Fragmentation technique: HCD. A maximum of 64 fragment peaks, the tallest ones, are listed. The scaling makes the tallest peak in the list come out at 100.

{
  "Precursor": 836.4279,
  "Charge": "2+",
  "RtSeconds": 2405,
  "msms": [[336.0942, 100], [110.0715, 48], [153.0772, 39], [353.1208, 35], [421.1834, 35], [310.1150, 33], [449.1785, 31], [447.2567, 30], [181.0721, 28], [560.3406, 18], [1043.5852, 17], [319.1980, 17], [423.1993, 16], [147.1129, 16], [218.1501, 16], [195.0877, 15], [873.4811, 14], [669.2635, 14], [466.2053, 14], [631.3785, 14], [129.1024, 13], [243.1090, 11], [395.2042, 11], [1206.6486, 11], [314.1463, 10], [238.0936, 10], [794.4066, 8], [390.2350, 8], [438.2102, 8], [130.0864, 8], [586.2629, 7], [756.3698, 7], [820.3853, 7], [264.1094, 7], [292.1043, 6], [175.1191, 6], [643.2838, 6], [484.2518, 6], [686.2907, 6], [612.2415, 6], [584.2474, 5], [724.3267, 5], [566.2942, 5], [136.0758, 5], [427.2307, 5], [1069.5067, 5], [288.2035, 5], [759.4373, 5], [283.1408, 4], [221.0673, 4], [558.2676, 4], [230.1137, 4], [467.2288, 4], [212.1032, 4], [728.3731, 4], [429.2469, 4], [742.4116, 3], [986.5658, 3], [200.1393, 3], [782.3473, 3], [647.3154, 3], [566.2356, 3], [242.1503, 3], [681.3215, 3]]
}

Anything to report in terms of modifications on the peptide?
Yes, it is modified: carbamylation on the N-terminus.

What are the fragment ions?
imm. H at 110.0715, y1-H2O at 129.1024, y1-NH3 at 130.0864, imm. Y at 136.0758, y1 at 147.1129, a1 at 153.0772, b1 at 181.0721, y2-H2O at 200.1393, GAT-H2O internal at 212.1032, y2 at 218.1501, GAT internal at 230.1137, b2 at 238.0936, ALG internal at 242.1503, NQ internal at 243.1090, NQA internal at 314.1463, y3 at 319.1980, b3 at 353.1208, y4 at 390.2350, INQA internal at 427.2307, y5-H2O at 429.2469, a4 at 438.2102, y5 at 447.2567, b4 at 466.2053, y6 at 560.3406, y7 at 631.3785, b6 at 686.2907, y8-NH3 at 742.4116, y8 at 759.4373, y9 at 873.4811, y10 at 986.5658, y11 at 1043.5852, y12 at 1206.6486

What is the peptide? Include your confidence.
{"(+43.01)-HGDIYGINQALGATAK": "99%"}

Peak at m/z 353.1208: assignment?
m/z: 353.1208 | Ion: b3 | Description: the first 3 residues (HGD), charge 1+

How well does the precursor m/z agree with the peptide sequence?
From the calculated m/z, 836.4261, an error of +2.2 ppm follows.